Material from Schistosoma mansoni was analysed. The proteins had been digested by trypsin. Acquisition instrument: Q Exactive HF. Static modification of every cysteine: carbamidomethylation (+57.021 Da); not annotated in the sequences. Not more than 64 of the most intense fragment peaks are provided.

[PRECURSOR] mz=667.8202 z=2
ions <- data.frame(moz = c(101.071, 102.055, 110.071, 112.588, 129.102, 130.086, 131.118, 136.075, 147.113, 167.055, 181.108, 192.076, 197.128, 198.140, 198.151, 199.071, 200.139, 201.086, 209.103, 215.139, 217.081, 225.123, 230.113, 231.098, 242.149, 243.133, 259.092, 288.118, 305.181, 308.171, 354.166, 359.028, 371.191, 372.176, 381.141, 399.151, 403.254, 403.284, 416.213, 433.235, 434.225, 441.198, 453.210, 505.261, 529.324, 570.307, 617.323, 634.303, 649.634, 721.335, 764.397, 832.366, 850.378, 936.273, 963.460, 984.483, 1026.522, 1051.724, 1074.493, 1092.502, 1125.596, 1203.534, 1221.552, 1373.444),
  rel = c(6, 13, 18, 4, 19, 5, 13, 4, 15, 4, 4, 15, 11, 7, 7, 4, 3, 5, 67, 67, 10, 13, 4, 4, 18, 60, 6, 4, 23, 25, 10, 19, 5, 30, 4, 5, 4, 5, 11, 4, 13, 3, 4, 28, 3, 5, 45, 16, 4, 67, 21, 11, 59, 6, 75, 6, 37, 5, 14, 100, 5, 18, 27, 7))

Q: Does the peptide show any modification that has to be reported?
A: Yes, namely deamidation on Q2.

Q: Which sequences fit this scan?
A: IQ[+0.9840]ELESEAESAK [0.98]

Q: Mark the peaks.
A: 1092.502 (y10+), 963.460 (y9+), 721.335 (y7+), 215.139 (a2+), 243.133 (b2+), 850.378 (y8+), 372.176 (b3+), 505.261 (y5+), 1221.552 (y11+), 305.181 (y3+), 129.102 (y1-H2O+), 1203.534 (y11-H2O+), 634.303 (y6+), 147.113 (y1+), 1074.493 (y10-H2O+), 102.055 (Imm-E), 434.225 (y4+), 225.123 (b2-H2O+), 416.213 (y4-H2O+), 832.366 (y8-H2O+), 354.166 (b3-H2O+), 217.081 (int(ES)), 259.092 (int(Q[+0.9840]E)), 201.086 (int(EA)), 130.086 (y1-NH3+), 199.071 (int(ES-H2O)), 288.118 (int(SEA)), 231.098 (int(Q[+0.9840]E-CO)), 200.139 (y2-H2O+)

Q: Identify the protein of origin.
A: Paramyosin (A0A3Q0KIP4), residues 1383 to 1394 (shared; other genes: 2).

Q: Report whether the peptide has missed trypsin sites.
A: None were missed.

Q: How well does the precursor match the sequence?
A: Theoretical m/z 667.8197; mass error +0.7 ppm.